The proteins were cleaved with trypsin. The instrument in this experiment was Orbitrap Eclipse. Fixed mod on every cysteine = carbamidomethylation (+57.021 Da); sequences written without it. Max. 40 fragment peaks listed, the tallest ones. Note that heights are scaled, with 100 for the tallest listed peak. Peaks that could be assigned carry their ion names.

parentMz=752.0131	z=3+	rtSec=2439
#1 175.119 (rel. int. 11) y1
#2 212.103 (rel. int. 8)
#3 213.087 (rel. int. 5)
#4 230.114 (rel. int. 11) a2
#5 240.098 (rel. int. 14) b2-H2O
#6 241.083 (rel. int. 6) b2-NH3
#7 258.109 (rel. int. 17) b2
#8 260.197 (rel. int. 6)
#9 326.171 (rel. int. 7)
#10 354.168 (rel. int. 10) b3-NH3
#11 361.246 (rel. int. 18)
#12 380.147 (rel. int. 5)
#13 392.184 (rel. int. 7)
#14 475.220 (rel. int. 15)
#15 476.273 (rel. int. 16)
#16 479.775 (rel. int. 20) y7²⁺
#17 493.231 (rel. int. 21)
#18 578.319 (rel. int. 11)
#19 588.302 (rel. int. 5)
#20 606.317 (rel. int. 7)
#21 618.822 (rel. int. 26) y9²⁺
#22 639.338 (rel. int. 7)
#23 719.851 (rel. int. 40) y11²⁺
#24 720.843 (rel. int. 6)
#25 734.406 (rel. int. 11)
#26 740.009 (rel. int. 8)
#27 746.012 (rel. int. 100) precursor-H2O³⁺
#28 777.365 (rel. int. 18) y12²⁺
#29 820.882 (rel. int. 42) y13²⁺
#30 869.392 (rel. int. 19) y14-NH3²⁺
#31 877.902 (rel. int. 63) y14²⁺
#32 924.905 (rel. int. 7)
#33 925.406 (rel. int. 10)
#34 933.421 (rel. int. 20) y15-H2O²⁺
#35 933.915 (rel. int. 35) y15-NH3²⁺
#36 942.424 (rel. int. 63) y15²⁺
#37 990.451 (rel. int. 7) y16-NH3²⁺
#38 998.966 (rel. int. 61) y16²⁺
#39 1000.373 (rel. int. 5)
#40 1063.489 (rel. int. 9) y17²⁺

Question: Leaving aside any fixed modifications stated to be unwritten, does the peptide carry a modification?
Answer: No reportable modification.

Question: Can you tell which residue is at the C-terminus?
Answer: R, arginine.

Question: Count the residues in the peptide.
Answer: It contains 18 residues.

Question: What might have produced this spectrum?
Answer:
#1 QEIENSDSDYDREKLQER, 99%

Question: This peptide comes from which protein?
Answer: Chaperonin GroEL 2 (groEL2, P9WPE7), residues 349 to 366.

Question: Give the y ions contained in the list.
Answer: y1, y7, y9, y11, y12, y13, y14, y15, y16 and y17.